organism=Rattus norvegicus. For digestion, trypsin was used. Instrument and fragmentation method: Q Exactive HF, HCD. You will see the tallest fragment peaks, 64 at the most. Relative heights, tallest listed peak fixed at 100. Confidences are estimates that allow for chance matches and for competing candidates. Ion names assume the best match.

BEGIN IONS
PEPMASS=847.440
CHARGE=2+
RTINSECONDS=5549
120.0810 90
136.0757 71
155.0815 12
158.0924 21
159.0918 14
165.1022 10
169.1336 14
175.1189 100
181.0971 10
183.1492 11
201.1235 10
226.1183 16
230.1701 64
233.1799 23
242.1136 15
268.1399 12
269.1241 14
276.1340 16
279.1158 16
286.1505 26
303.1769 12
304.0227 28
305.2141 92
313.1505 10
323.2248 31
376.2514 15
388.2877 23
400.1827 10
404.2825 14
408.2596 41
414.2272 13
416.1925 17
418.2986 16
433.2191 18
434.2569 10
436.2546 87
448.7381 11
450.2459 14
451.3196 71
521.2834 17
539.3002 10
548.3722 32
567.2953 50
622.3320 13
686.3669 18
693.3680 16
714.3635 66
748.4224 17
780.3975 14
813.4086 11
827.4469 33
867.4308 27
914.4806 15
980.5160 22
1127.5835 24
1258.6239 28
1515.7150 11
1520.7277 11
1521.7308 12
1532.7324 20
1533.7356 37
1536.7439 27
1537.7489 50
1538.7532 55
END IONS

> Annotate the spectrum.
m/z 175.1189: y1 +R
m/z 303.1769: y2 +Q
m/z 450.2459: y3 +F
m/z 521.2834: y4 +A
m/z 622.3320: y5 +T
m/z 693.3680: y6 +A
m/z 780.3975: y7 +S
m/z 867.4308: y8 +S
m/z 980.5160: y9 +L
m/z 1127.5835: y10 +F
m/z 1258.6239: y11 +M
m/z 436.2546: b1 +[+304.2071]-M
m/z 567.2953: b2 +M
m/z 714.3635: b3 +F
m/z 827.4469: b4 +L
m/z 914.4806: b5 +S
m/z 158.0924: y1-NH3
m/z 286.1505: y2-NH3
m/z 433.2191: y3-NH3
m/z 408.2596: a1
m/z 539.3002: a2
m/z 686.3669: a3
m/z 201.1235: int LS
m/z 276.1340: int FQ
m/z 279.1158: int MF
m/z 120.0810: imm F
m/z 305.2141: intact tag

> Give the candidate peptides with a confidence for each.
1. [+304.2071]-MMFLSSATAFQR - 99%